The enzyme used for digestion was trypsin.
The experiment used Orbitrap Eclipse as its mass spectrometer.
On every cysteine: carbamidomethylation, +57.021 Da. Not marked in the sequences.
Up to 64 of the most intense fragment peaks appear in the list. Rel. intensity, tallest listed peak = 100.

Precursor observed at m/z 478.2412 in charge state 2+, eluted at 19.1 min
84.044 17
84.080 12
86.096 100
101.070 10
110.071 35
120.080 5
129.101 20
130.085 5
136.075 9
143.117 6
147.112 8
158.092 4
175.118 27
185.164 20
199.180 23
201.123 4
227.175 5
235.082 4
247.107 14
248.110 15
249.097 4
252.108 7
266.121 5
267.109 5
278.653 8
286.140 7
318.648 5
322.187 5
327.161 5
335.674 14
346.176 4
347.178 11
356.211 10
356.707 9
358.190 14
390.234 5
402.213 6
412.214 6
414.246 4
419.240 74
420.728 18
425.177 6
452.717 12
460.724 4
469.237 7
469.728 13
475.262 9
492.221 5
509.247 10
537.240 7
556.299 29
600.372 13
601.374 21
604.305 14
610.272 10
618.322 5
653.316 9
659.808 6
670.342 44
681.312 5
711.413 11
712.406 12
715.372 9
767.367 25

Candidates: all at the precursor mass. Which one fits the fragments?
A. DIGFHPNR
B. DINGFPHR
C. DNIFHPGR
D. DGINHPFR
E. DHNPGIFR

D, peptide DGINHPFR. Matched b and y ion counts: 5 for A, 4 for B, 2 for C, 10 for D and 3 for E.

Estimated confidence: 99%
Peaks accounted for: imm L/I = 86.10 | imm H = 110.07 | imm F = 120.08 | y1-NH3 = 158.09 | y1 = 175.12 | NH internal = 252.11 | y4²⁺ = 278.65 | b3 = 286.14 | y2 = 322.19 | y5-NH3²⁺ = 327.16 | y5²⁺ = 335.67 | y3-NH3 = 402.21 | y7-NH3²⁺ = 412.21 | y3 = 419.24 | y7²⁺ = 420.73 | prec-H2O²⁺ = 469.24 | prec-NH3²⁺ = 469.73 | a5 = 509.25 | b5 = 537.24 | y4 = 556.30 | y5-NH3 = 653.32 | y5 = 670.34